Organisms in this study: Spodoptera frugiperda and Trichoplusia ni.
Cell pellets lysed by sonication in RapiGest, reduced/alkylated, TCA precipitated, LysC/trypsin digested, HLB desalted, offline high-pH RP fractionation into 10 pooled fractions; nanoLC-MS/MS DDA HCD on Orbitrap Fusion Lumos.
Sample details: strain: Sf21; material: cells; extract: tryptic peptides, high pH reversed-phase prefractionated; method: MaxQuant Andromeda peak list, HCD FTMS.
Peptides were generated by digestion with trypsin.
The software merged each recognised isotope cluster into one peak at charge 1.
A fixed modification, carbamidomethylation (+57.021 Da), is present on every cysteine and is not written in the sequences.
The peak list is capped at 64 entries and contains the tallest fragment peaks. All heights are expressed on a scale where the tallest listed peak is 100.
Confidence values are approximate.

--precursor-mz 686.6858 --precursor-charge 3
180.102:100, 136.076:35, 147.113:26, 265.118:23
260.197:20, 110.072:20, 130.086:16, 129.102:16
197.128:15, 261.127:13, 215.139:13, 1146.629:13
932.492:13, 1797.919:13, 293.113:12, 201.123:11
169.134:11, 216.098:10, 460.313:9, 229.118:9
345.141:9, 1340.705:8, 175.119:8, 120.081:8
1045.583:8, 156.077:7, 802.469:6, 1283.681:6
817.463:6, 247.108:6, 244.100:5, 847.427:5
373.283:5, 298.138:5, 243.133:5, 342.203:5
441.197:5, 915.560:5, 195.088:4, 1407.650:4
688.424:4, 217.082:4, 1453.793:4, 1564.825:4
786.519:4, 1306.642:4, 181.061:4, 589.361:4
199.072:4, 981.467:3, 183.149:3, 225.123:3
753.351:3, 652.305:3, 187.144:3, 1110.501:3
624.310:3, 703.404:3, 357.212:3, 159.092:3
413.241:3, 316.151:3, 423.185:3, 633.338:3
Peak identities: 147.113 (y1); 260.197 (y2); 110.072 (imm(H)); 130.086 (y1-NH3); 129.102 (y1-H2O); 197.128 (b2-CH4SO); 261.127 (b2); 1146.629 (y10); 932.492 (y8); 1797.919 (y16); 460.313 (y4); 345.141 (internal SQE); 1340.705 (y12); 1045.583 (y9); 1283.681 (y11); 817.463 (y7); 847.427 (y15-NH3++); 373.283 (y3); 298.138 (internal VES-H2O); 688.424 (y6); 1453.793 (y13); 1564.825 (y14-H2O); 589.361 (y5); 187.144 (y3++); 316.151 (internal VES); 633.338 (y11-H2O++)
Possible identities:
- LM(ox)SQELGHTIDEVESLIK (0.99)
Modified residues: oxidation on M2 | Chemical formula: C88H148N22O32S | Bonds covered: 14 of 17